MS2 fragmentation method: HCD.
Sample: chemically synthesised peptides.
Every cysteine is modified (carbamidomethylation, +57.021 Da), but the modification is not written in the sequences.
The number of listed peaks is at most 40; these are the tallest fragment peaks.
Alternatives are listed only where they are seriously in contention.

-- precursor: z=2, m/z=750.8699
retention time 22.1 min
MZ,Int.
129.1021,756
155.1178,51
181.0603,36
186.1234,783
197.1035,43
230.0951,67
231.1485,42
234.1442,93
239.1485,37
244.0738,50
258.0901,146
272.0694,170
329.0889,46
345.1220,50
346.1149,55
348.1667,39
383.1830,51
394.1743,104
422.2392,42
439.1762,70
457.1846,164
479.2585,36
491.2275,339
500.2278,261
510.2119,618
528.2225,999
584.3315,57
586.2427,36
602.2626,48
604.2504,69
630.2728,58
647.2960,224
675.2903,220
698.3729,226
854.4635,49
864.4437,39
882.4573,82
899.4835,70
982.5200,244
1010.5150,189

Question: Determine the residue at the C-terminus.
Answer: Lysine, i.e. K.

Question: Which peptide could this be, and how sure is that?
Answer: GRWIANPSQPCSK (very strong)

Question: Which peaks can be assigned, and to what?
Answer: 234.1442 y2 +SK, 394.1743 y3 +C, 491.2275 y4 +P, 584.3315 b5, 698.3729 b6 +N, 882.4573 b8 +PS, 1010.5150 b9 +Q, 129.1021 y1-18, 602.2626 y5-17, 197.1035 b2-17, 383.1830 b3-17, 864.4437 b8-18, 854.4635 a8, 982.5200 a9

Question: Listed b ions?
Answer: b5, b6, b8 and b9.